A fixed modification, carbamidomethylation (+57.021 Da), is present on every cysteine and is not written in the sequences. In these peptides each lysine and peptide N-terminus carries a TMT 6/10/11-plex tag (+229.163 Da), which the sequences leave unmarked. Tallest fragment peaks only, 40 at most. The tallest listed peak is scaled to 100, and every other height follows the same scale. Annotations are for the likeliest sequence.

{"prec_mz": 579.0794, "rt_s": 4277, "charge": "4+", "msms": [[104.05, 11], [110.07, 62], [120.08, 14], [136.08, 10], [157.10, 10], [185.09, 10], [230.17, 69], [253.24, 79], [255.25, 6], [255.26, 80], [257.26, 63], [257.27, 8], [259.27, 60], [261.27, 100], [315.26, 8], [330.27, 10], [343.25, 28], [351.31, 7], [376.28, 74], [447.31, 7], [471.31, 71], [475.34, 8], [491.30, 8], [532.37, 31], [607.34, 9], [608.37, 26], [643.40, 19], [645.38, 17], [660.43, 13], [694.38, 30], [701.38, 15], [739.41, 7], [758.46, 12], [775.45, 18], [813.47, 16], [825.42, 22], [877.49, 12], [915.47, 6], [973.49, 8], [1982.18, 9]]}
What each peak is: 376.28 is y(1) +K | 475.34 is y(2) +V | 532.37 is y(3) +G | 660.43 is y(4) +Q | 775.45 is y(5) +D | 343.25 is b(1) +I | 471.31 is b(2) +Q | 608.37 is b(3) +H | 739.41 is b(4) +M | 643.40 is y(4)-17 | 315.26 is a(1) | 701.38 is internal NNKD | 104.05 is imm. M | 110.07 is imm. H | 230.17 is intact tag
Suggested sequence: IQHMNNKDVDQGVK 99%
PTMs: only the fixed ones; Theoretical neutral mass: 2312.2879 Da; Cleavages seen: 9 of 13; Protein match: 3'(2'),5'-bisphosphate nucleotidase 1 (MGAL_10B044150, A0A8B6HIA5); Residues: 212-225; Species: Mytilus galloprovincialis; Precursor neutral mass: 2312.288 Da; Order not fixed by the main ion series: N5-V9

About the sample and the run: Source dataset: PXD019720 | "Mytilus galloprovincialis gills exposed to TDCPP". The sample material stems from Mytilus galloprovincialis. Recorded for this sample: run type: fraction series; material: gills; mixed conditions: control, solvent control (acetone) and TDCPP 10 µg/L at 7 and 28 days; extract: high pH reversed-phase peptide fraction; fraction: fraction 5. enzyme=trypsin. The instrument was LTQ Orbitrap Elite.